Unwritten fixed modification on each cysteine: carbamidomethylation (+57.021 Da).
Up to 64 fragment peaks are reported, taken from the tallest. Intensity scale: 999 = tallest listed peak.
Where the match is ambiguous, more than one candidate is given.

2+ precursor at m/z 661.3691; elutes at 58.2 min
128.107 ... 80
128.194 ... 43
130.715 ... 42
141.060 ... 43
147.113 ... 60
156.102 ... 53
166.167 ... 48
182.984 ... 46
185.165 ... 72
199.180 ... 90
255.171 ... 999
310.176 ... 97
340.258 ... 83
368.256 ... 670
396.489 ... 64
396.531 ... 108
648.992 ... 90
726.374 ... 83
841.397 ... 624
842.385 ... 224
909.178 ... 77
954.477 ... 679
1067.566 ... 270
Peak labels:
147.113  y1
310.176  y2
726.374  y6
841.397  y7
954.477  y8
1067.566  y9
156.102  b1
255.171  b2
368.256  b3
128.107  a1
340.258  a3
Sequences that fit: {"(+42.01)-IVLLDSSLEYK": 0.99}
Mass error: +4.5 ppm | Explained intensity: 80% | Bond coverage: 7 of 10 | Precursor neutral mass: 1320.724 Da | Residues the ladder does not order: S6-E9

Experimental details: The sample is from Homo sapiens. Digestion of the proteins employed trypsin. Method used for fragmentation: HCD.